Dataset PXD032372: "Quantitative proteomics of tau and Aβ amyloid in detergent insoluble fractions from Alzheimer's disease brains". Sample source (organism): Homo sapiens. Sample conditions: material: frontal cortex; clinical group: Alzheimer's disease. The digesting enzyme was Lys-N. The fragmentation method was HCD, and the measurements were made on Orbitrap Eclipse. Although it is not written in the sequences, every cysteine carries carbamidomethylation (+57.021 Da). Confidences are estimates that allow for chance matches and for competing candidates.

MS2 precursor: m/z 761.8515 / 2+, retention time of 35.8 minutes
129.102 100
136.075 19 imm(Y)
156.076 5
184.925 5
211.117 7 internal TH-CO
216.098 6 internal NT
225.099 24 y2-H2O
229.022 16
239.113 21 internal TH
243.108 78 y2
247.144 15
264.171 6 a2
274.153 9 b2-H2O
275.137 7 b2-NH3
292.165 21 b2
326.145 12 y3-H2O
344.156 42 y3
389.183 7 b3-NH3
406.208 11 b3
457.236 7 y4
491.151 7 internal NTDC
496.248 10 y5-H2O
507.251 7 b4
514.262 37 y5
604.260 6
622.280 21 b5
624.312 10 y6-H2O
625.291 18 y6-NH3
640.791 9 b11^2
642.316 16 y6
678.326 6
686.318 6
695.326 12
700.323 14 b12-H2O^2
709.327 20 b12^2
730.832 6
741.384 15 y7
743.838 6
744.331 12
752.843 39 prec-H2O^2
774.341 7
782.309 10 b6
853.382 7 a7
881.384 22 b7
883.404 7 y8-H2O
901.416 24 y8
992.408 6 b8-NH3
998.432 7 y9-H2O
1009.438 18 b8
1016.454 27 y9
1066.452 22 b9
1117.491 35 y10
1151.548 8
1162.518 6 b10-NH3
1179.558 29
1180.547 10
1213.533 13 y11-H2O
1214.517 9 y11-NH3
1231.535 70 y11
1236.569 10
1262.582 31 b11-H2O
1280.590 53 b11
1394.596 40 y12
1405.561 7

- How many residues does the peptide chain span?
  Length: 13 residues.

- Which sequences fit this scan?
  * KYNTDCVQGLTHS - 99%

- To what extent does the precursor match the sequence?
  Referenced to the computed m/z of 761.8514, the error is +0.2 ppm.